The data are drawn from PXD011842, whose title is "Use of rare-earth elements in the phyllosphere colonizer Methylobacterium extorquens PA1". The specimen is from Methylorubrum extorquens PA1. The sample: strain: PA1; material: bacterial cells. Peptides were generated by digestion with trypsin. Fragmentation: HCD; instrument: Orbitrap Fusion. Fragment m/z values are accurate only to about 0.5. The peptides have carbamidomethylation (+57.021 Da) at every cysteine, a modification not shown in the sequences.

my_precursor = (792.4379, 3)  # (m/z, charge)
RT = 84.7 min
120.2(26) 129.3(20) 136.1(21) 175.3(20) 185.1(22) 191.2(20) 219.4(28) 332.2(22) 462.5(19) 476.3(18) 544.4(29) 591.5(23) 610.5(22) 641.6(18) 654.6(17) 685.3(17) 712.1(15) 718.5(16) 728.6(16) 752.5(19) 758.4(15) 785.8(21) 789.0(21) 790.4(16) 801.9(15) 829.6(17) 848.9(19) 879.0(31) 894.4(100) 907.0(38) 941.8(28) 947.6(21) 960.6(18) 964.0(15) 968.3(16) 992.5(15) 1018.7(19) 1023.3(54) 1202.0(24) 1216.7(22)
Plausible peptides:
1) AFISGLPTWGTLIGLTHHGAAVR, good, 90%
Calculated mass: 2374.2910 Da
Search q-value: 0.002
Precursor neutral mass: 2374.292 Da
Peaks accounted for: 894.4 y17 2+, 941.8 y18-H2O 2+, 219.4 b2, 120.2 imm. F, 332.2 b3, 610.5 y6, 191.2 a2, 175.3 y1, 1018.7 y10, 476.3 b5